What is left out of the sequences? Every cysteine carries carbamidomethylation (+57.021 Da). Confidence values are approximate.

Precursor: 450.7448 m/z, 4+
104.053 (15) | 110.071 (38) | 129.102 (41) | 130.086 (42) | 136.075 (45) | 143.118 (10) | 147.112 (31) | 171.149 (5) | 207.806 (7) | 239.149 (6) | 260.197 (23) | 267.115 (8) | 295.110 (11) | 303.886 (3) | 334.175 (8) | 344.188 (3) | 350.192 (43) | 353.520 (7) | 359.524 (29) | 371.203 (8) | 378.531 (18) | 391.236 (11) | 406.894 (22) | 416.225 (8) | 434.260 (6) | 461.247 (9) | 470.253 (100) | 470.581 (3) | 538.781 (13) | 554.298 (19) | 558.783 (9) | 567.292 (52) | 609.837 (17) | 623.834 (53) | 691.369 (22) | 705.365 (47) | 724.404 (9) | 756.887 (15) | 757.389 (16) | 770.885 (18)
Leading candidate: VRDSLRPDHGLYMIK
Match probability: 99%
PTMs: none; Formula: C79H130N24O22S; Precursor mass error: -0.6 ppm; Bonds covered: 8 of 14
Annotation:
104.053  imm M
110.071  imm H
129.102  y1-H2O
130.086  y1-NH3
136.075  imm Y
147.112  y1
239.149  b2-NH3
260.197  y2
267.115  internal YM-CO
295.110  internal YM
334.175  internal GLY
359.524  b9+++
371.203  b3
378.531  b10+++
391.236  y3
416.225  b11+++
461.247  b8-H2O++
470.253  b8++
470.581  b12+++
538.781  b9++
554.298  y4
558.783  b10-NH3++
567.292  b10++
623.834  b11++
705.365  b12++
724.404  y6
770.885  b13++

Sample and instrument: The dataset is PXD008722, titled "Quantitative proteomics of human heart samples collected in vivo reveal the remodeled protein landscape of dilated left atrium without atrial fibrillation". Organism(s): Homo sapiens. Sample conditions: material: right atrium biopsy; clinical group: mitral valve regurgitation; fraction: 2. Cleavage enzyme: trypsin. Fragmentation by HCD; spectra measured on Q Exactive.